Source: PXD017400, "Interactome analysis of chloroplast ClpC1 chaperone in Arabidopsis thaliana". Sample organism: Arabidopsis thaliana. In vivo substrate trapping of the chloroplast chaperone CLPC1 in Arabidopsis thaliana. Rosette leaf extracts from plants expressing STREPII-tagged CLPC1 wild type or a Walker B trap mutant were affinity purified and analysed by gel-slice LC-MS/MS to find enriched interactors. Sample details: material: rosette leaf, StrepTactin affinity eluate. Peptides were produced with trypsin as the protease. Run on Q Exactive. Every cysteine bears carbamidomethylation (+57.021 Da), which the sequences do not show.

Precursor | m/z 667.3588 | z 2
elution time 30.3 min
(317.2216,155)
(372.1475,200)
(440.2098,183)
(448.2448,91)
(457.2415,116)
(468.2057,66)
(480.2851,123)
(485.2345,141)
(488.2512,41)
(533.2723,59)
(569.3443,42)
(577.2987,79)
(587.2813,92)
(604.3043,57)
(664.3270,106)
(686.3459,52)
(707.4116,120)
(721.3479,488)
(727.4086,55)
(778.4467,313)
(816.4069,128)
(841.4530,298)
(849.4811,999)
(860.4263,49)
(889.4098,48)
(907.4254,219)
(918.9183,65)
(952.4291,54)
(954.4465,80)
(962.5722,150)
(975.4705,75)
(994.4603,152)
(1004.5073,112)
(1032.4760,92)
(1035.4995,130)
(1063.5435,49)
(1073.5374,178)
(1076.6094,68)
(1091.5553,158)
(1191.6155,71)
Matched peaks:
y3: 317.22
y4: 480.29
y6: 707.41
y7: 778.45
y8: 849.48
y9: 962.57
y10: 1076.61
y11: 1191.62
b4: 372.15
b5: 485.23
b5-NH3: 468.21
a5: 457.24
Call: AADNIAANLYAVK
How sure: confident, 99%
Modifications: none; Elemental formula: C59H96N16O19; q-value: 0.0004; Measured neutral mass: 1332.703 Da; Order taken from the database: N8-L9, A11-K13
Probable second peptide in the scan: ALRLDTGNYSWGSEATTR (3+, m/z 666.66): b5 569.34, y6 664.33, y7 721.35, b7 727.41, b8 841.45, y8 907.43, y9 994.46, b10 1091.56